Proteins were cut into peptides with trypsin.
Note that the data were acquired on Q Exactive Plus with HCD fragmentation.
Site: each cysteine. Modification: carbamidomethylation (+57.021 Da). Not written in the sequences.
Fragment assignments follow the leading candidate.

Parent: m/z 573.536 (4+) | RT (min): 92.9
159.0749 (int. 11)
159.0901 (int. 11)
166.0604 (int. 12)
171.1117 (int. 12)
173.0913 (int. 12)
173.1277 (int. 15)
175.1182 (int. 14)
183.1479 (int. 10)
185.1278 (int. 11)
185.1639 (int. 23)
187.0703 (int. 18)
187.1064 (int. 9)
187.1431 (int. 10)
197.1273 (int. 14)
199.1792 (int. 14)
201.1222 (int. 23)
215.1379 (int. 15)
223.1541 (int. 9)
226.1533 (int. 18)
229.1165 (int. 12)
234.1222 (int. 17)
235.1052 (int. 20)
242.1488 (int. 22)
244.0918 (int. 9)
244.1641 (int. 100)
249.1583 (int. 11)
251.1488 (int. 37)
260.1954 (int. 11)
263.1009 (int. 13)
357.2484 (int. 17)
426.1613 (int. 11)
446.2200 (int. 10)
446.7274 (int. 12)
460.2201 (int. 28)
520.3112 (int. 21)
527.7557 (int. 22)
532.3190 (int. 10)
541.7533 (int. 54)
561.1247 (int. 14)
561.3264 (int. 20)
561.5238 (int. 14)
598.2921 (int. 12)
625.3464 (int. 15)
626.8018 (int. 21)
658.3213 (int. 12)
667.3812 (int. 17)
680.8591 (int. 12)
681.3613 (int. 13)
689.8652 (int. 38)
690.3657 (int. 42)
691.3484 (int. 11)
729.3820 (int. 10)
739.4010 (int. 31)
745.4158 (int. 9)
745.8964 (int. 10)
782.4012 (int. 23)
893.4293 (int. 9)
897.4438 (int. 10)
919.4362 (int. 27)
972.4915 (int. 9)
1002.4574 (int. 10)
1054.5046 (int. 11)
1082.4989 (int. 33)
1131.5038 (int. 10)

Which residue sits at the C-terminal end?
Lysine, written K.

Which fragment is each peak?
y2 at 244.1641 | y3 at 357.2484 | y4 at 520.3112 | y5 at 667.3812 | y6 at 782.4012 | b2 at 251.1488 | b5+++ at 229.1165 | b7 at 919.4362 | b7++ at 460.2201 | b8 at 1082.4989 | b8++ at 541.7533 | b9++ at 598.2921 | b10++ at 626.8018 | y2-H2O at 226.1533 | y7-NH3 at 893.4293 | y7-H2O++ at 446.7274 | a2 at 223.1541 | a8 at 1054.5046 | internal DFY at 426.1613

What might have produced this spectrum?
LHYDRAYYIGEQDFYLPK
Posterior probability: 0.99

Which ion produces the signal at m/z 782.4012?
m/z 782.4012 corresponds to y6, i.e. the last 6 residues (DFYLPK), charge 1+.

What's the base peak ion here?
For m/z 244.1641, the assignment is y2: the last 2 residues (PK), charge 1+.

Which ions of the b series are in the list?
b2, b5, b7, b8, b9 and b10.